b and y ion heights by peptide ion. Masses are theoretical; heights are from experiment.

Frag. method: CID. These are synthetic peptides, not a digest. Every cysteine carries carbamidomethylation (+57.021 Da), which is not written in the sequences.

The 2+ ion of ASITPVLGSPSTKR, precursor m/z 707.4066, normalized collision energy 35
272.160=3 b3
303.214=3 y2
373.208=16 b4
404.262=2 y3
423.246=9 y8(2+)
470.261=2 b5
491.294=2 y4
521.306=77 y10(2+)
569.329=8 b6
571.830=46 y11(2+)
588.346=15 y5
620.351=3 b13(2+)
628.372=13 y12(2+)
671.888=10 y13(2+)
675.378=28 y6
682.413=9 b7
732.400=63 y7
739.435=12 b8
826.467=4 b9
845.484=32 y8
923.520=4 b10
944.552=8 y9
1010.552=4 b11
1041.605=100 y10
1111.599=1 b12
1142.653=8 y11
1239.694=3 b13
1255.737=1 y12

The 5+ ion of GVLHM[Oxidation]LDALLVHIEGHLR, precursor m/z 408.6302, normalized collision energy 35
157.097=59 b2
175.119=18 y1
204.124=1 b4(2+)
204.447=1 y5(3+)
213.135=2 y3(2+)
241.645=14 y4(2+)
270.181=5 b3
277.641=2 b5(2+)
287.828=27 y7(3+)
288.203=27 y2
306.167=1 y5(2+)
334.183=14 b6(2+)
358.545=20 y9(3+)
391.697=54 b7(2+)
396.240=48 y10(3+)
419.919=30 y11(3+)
425.262=1 y3
427.215=6 b8(2+)
431.238=20 y7(2+)
439.245=4 b12(3+)
458.261=42 y12(3+)
480.772=57 y8(2+)
482.283=10 y4
483.758=2 b9(2+)
495.956=4 y13(3+)
519.953=1 b14(3+)
537.314=100 y9(2+)
538.961=4 b15(3+)
540.299=4 b10(2+)
544.968=15 y14(3+)
554.276=1 b5
590.654=1 y15(3+)
593.856=39 y10(2+)
611.326=1 y5
628.349=1 y16(3+)
629.375=17 y11(2+)
661.372=1 y17(3+)
667.360=1 b6
686.888=4 y12(2+)
724.410=1 y6
743.430=1 y13(2+)
782.387=1 b7
853.424=1 b8
861.469=1 y7
966.508=1 b9

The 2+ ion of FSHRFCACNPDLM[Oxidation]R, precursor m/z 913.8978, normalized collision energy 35
322.154=1 y2
372.167=12 b3
435.238=40 y3
496.718=1 y8(2+)
528.268=9 b4
533.721=1 b8(2+)
550.265=1 y4
590.742=1 b9(2+)
639.269=1 b10(2+)
647.318=6 y5
650.268=1 y10(2+)
675.336=2 b5
696.782=4 b11(2+)
728.318=2 y11(2+)
753.324=5 b12(2+)
761.361=2 y6
796.848=6 y12(2+)
826.842=3 b13(2+)
835.367=4 b6
840.364=1 y13(2+)
906.404=24 b7
921.392=1 y7
992.429=2 y8
1066.435=2 b8
1152.459=5 y9
1180.478=13 b9
1277.530=1 b10
1299.528=6 y10
1392.557=100 b11
1455.629=1 y11
1505.641=3 b12
1652.677=4 b13
1679.720=1 y13

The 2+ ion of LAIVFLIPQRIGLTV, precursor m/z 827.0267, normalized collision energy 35
298.213=1 b3
332.218=1 y3
389.239=1 y4
397.281=1 b4
442.272=1 y8(2+)
502.324=2 y5
544.349=7 b5
555.356=1 y10(2+)
576.369=1 b10(2+)
628.890=1 y11(2+)
632.911=1 b11(2+)
657.433=29 b6
658.425=11 y6
661.421=5 b12(2+)
678.424=1 y12(2+)
717.963=6 b13(2+)
734.966=1 y13(2+)
768.487=18 b14(2+)
770.485=50 y14(2+)
770.517=50 b7
786.483=1 y7
867.570=1 b8
883.536=100 y8
995.629=2 b9
996.620=17 y9
1109.704=6 y10
1151.730=4 b10
1256.772=4 y11
1264.814=6 b11
1321.835=3 b12
1355.841=1 y12
1434.920=3 b13
1468.925=1 y13
1535.967=1 b14

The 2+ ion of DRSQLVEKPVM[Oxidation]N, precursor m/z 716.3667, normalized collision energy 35
272.135=2 b2
280.096=12 y2
350.193=1 b6(2+)
359.167=12 b3
367.181=1 y6(2+)
379.165=2 y3
473.257=2 y8(2+)
476.217=31 y4
487.226=6 b4
527.288=4 b9(2+)
537.287=4 y9(2+)
576.822=7 b10(2+)
580.803=6 y10(2+)
600.310=20 b5
604.312=18 y5
650.340=25 b11(2+)
658.853=84 y11(2+)
699.378=55 b6
733.355=8 y6
828.421=54 b7
832.423=7 y7
945.507=4 y8
956.516=100 b8
1053.569=1 b9
1073.566=3 y9
1152.637=13 b10
1160.598=2 y10
1299.673=1 b11
1316.699=1 y11

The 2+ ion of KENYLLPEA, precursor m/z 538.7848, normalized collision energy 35
219.098=1 y2
258.145=1 b2
268.129=1 b4(2+)
316.150=70 y3
324.671=1 b5(2+)
372.188=1 b3
381.213=1 b6(2+)
429.234=20 y4
494.261=11 b8(2+)
542.318=1 y5
648.335=21 b5
705.382=1 y6
761.419=100 b6
819.425=1 y7
858.472=2 b7
948.467=1 y8
987.515=2 b8

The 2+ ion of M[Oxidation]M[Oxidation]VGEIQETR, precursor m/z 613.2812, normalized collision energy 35
175.119=1 y1
276.167=15 y2
295.078=25 b2
323.680=1 y5(2+)
388.201=1 y6(2+)
394.146=20 b3
405.209=15 y3
451.168=4 b4
466.246=1 y8(2+)
533.268=34 y4
539.763=2 y9(2+)
580.211=11 b5
646.352=30 y5
693.295=11 b6
775.394=13 y6
821.353=6 b7
832.416=100 y7
931.484=58 y8
950.396=9 b8
1051.443=2 b9
1078.520=2 y9

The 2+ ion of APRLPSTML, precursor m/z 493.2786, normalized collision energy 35
169.097=1 b2
263.142=11 y2
268.171=1 b5(2+)
325.198=2 b3
362.211=5 b7(2+)
364.190=2 y3
409.234=1 y7(2+)
427.731=100 b8(2+)
438.282=10 b4
451.222=1 y4
457.760=3 y8(2+)
535.335=1 b5
548.275=7 y5
622.367=4 b6
661.359=2 y6
723.415=31 b7
817.460=1 y7
854.455=17 b8
914.513=1 y8